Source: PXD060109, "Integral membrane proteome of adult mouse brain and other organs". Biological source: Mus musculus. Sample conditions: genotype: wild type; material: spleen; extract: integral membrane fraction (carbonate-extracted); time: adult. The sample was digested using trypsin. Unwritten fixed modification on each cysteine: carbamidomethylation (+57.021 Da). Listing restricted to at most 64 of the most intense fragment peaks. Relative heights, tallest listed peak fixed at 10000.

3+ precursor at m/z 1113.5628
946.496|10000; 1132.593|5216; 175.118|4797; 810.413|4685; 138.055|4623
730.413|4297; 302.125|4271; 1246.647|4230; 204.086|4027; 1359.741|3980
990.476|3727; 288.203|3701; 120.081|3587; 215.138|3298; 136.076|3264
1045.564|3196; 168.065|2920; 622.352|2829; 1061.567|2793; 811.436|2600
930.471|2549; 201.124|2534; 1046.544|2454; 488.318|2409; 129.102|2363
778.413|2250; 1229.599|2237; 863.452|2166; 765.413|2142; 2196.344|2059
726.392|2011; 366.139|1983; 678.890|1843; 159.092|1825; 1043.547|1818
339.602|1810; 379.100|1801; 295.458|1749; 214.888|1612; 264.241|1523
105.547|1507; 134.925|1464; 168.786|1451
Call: FPTTMALSVLVTIEMCNALNSVSENQSLLR [very likely, 90%]
PTMs: only the fixed ones
Elemental formula: C143H240N38O47S3
Theoretical neutral mass: 3337.6720 Da
Explained intensity: 44%
Cleavages seen: 9 of 29
From protein: Sarcoplasmic/endoplasmic reticulum calcium ATPase 3 (Atp2a3, Q64518)
Position in protein: 895-924
Precursor neutral mass: 3337.667 Da
Fragment annotation:
m/z 175.12: y1
m/z 288.20: y2
m/z 488.32: y4
m/z 730.41: y6
m/z 946.50: y8
m/z 1045.56: y9
m/z 1132.59: y10
m/z 1246.65: y11
m/z 1061.57: b10
m/z 1229.60: y11-NH3
m/z 930.47: b9-H2O
m/z 1043.55: b10-H2O
m/z 201.12: int(LS)
m/z 215.14: int(TI)
m/z 120.08: imm(F)